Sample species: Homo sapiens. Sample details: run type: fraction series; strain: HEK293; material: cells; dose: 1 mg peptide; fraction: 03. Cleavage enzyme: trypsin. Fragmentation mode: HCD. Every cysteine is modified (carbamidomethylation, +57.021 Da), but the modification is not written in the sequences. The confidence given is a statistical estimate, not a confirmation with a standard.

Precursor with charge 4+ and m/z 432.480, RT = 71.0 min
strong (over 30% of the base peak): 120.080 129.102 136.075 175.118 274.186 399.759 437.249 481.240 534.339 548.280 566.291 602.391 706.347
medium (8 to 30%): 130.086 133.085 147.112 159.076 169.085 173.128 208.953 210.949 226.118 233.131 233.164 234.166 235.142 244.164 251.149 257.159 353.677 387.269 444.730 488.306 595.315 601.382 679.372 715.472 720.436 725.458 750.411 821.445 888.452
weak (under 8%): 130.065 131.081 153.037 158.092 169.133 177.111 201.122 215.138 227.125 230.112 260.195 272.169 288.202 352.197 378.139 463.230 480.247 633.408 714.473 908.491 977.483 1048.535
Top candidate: IHTEPQLSAALEYVR
Confidence: almost certain
Bond coverage: 11 of 14
Organism: Homo sapiens
Residues the ladder does not order: I1-H2, P5-Q6, L7-S8
Fragment matches: 131.081 internal SA-28 | 136.075 Y immonium | 158.092 y1-17 | 159.076 internal SA | 173.128 internal LS-28 | 175.118 y1 | 201.122 internal LS | 226.118 internal PQ | 230.112 internal SAA | 251.149 b2 | 257.159 y2-17 | 274.186 y2 | 352.197 b3 | 353.677 b6^2 | 437.249 y3 | 444.730 b8-18^2 | 463.230 b4-18 | 480.247 b9-18^2 | 481.240 b4 | 548.280 y4-18 | 566.291 y4 | 679.372 y5 | 706.347 b6 | 750.411 y6 | 821.445 y7 | 888.452 b8-18 | 1048.535 b10